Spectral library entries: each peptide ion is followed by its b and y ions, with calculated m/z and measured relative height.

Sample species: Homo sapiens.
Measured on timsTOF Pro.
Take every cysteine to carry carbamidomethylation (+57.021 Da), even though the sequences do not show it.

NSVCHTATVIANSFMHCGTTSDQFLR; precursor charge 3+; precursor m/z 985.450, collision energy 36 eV
288.2030 78 y2
461.1813 29 b4
598.2402 14 b5
661.3013 84 y11²⁺
678.3223 33 b13²⁺
751.8564 41 b14²⁺
770.3250 64 b7
900.8932 56 y15²⁺
1024.5059 22 y9
1044.9561 100 b19²⁺
1179.0543 49 y21²⁺

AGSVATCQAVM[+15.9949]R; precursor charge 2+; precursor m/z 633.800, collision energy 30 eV
315.1663 22 b4
386.2034 53 b5
780.3491 65 y6
846.3774 48 b9
881.3968 46 y7
952.4339 100 y8
1092.4812 86 b11

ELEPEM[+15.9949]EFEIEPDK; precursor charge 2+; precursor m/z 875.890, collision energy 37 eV
243.1339 16 b2
262.1397 41 y2
359.1925 57 y3
372.1765 62 b3
488.2351 21 y4
601.3192 63 y5
730.3618 49 y6
745.3073 31 b6
877.4302 100 y7
1006.4728 50 y8
1021.4183 29 b8
1150.4609 24 b9
1153.5082 18 y9
1379.6035 26 y11

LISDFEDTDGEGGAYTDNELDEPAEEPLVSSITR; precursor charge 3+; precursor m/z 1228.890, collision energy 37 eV
563.3148 45 y5
576.3028 82 b5
705.3454 54 b6
714.3724 100 y13²⁺
872.5200 80 y8
1139.5397 61 y20²⁺
1222.5110 53 b11